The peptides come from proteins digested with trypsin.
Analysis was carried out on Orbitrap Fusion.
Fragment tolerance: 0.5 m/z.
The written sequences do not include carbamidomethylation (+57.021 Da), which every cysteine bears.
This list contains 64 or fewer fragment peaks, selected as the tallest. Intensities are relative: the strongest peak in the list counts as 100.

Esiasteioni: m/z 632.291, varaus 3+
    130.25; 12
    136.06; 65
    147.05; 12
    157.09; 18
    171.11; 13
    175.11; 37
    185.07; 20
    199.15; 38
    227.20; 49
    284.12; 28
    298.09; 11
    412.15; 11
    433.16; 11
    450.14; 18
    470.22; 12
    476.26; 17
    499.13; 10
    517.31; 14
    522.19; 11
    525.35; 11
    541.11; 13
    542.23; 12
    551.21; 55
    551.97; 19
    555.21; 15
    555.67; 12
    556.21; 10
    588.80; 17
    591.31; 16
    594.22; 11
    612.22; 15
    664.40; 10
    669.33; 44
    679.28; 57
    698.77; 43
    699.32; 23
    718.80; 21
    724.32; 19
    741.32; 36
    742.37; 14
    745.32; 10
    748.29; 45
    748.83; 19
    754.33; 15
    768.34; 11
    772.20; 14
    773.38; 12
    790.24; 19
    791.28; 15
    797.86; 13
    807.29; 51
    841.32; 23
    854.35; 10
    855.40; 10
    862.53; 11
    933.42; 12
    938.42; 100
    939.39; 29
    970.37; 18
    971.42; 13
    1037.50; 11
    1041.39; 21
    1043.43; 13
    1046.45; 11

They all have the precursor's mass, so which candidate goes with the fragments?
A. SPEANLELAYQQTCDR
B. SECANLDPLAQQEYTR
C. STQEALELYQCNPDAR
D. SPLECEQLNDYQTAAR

Candidate A.

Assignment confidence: high, 99%
Explained peaks: 136.06 (immonium Y) | 157.09 (a2 or y1-H2O) | 175.11 (y1) | 185.07 (b2) | 433.16 (y3-NH3) | 450.14 (y3) | 499.13 (b5) | 551.21 (y4) | 612.22 (b6) | 679.28 (y5) | 698.77 (y11++) | 724.32 (b7-NH3) | 741.32 (b7) | 742.37 (b7 13C) | 807.29 (y6) | 854.35 (b8) | 970.37 (y7) | 971.42 (y7 13C) | 1041.39 (y8)